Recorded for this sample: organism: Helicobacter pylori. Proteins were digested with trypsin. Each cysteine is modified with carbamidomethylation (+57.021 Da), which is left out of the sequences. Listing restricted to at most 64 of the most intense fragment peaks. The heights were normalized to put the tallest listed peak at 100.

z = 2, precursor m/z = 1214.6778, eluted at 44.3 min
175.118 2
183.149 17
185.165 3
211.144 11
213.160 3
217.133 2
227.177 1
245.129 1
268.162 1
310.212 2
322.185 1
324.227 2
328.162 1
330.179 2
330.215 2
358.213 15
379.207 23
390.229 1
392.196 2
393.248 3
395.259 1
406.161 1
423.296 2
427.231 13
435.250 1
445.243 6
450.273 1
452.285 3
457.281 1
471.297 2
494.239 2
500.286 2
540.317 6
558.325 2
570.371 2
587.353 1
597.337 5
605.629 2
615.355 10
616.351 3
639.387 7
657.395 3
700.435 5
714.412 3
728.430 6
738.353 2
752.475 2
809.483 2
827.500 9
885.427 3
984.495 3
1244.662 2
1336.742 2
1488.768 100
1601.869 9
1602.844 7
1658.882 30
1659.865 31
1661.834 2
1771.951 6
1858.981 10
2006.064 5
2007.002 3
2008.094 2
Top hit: VLPIFSIGIPFFIVFLMDGFR [tentative]; alternatively VLPLFSIGIPFFIVFLMDGFR [tentative]
Measured neutral mass: 2427.341 Da
Labelled peaks (best match):
175.118: y1
322.185: y2
379.207: y3
494.239: y4
738.353: y6
885.427: y7
984.495: y8
1244.662: y10
1488.768: y12
1601.869: y13
1658.882: y14
1771.951: y15
1858.981: y16
2006.064: y17
213.160: b2
310.212: b3
423.296: b4
570.371: b5
657.395: b6
827.500: b8
639.387: b6-H2O
752.475: b7-H2O
809.483: b8-H2O
185.165: a2
183.149: internal LP-CO
211.144: internal LP
217.133: internal PF-CO
245.129: internal PF
268.162: internal GIP
324.227: internal LPI
358.213: internal PIF
392.196: internal PFF
445.243: internal PIFS
471.297: internal LPIF
558.325: internal PIFSI